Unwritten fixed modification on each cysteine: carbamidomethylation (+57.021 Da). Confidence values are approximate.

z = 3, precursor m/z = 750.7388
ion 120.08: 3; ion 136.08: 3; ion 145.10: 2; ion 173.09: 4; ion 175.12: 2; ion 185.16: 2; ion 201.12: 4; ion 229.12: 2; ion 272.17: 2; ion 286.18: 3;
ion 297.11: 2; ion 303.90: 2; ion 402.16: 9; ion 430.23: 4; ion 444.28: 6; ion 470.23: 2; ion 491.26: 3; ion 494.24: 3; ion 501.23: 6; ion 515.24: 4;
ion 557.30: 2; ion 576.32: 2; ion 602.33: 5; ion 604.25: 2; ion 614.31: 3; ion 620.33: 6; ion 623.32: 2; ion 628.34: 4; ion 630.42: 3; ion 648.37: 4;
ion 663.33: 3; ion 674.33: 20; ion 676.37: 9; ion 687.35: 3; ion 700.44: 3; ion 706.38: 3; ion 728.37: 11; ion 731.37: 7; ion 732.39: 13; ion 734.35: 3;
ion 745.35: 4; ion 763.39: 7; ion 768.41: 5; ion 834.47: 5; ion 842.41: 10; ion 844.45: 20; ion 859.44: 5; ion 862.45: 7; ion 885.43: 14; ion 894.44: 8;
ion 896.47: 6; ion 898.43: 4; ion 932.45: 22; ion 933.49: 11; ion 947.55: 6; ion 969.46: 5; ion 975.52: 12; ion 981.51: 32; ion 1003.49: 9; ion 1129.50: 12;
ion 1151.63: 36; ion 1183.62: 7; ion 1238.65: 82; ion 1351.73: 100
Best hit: TAIVDTNAIISGLHLENLAER
Match confidence: 0.99
Other contenders: none close
Bonds covered: 11 of 20
From protein: PIN domain-containing protein (PPAR00522_LOCUS3905, A0A7S0YFH1)
Protein positions: 30-50
Neutral mass: 2249.195 Da
Residues the ladder does not order: T1-A2, D5-I9, G12-L13, N17-E20
Marked peaks: 175.12: y1 +R; 602.33: y5; 731.37: y6 +E; 844.45: y7 +L; 981.51: y8 +H; 491.26: y8++; 1151.63: y10 +GL; 576.32: y10++; 1238.65: y11 +S; 1351.73: y12 +I; 676.37: y12++; 933.49: y17++; 173.09: b2 +TA; 286.18: b3 +I; 145.10: a2; 201.12: internal IS; 402.16: internal DTNA

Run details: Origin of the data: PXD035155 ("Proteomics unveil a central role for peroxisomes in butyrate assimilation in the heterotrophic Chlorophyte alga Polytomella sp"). Sample organism: Polytomella sp. SAG 198.80. Sample details: strain: SAG 198.80; material: cells; medium: HAP medium with acetate (1 gC/L); time: exponential growth phase. For digestion, trypsin was used. Instrument = Q Exactive HF.